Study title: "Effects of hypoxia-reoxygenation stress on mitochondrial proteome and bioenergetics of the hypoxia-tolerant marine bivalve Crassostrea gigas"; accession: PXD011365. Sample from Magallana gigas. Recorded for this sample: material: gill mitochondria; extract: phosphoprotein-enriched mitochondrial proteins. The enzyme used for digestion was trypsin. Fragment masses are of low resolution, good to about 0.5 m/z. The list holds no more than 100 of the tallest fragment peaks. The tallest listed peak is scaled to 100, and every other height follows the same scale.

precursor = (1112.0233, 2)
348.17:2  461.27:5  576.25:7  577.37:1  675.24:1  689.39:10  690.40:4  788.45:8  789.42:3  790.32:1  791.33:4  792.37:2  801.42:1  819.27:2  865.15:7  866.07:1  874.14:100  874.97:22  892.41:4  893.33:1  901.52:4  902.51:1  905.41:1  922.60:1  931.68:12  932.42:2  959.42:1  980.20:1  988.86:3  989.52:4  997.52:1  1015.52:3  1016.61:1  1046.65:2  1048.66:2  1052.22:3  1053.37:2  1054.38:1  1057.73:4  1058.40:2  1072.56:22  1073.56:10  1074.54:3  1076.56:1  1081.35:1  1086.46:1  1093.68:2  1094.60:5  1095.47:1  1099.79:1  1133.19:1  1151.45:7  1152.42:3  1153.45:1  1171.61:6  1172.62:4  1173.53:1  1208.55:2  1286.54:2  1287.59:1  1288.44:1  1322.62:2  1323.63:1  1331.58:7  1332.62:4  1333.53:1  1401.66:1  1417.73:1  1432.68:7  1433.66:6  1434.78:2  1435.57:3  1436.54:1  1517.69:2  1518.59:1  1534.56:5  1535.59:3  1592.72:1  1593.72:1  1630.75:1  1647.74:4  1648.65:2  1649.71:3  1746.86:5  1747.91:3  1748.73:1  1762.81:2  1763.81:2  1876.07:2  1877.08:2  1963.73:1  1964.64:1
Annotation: 461.27 (y5); 576.25 (y6); 689.39 (y7); 788.45 (y8); 901.52 (y9); 1015.52 (y10); 1072.56 (y11); 1171.61 (y12); 1331.58 (y13); 1432.68 (y14); 1649.71 (y16); 1746.86 (y17); 874.14 (y17 2+); 931.68 (y18 2+); 988.86 (y19 2+); 791.33 (b7); 892.41 (b8); 1151.45 (b10); 1435.57 (b13); 1534.56 (b14); 1647.74 (b15); 1762.81 (b16); 1517.69 (b14-NH3); 577.37 (y6 isotope); 690.40 (y7 isotope); 789.42 (y8 isotope); 792.37 (b7 isotope); 893.33 (b8 isotope); 902.51 (y9 isotope); 1016.61 (y10 isotope); 1073.56 (y11 isotope); 1152.42 (b10 isotope); 1172.62 (y12 isotope); 1332.62 (y13 isotope); 1433.66 (y14 isotope); 1436.54 (b13 isotope); 1518.59 (b14-NH3 isotope); 1535.59 (b14 isotope); 1648.65 (b15 isotope); 1747.91 (y17 isotope); 1763.81 (b16 isotope)
Proposed peptide: FVDDPGC[Carbamidomethyl]TC[Carbamidomethyl]VGNLVLDLSGGK, probability 0.99
Mods: carbamidomethylation on C7 and carbamidomethylation on C9
Elemental formula: C94H151N25O33S2
Calculated mass: 2222.0348 Da
Share of listed intensity explained: 73%
Bond coverage: 14 of 20
Neutral mass: 2222.032 Da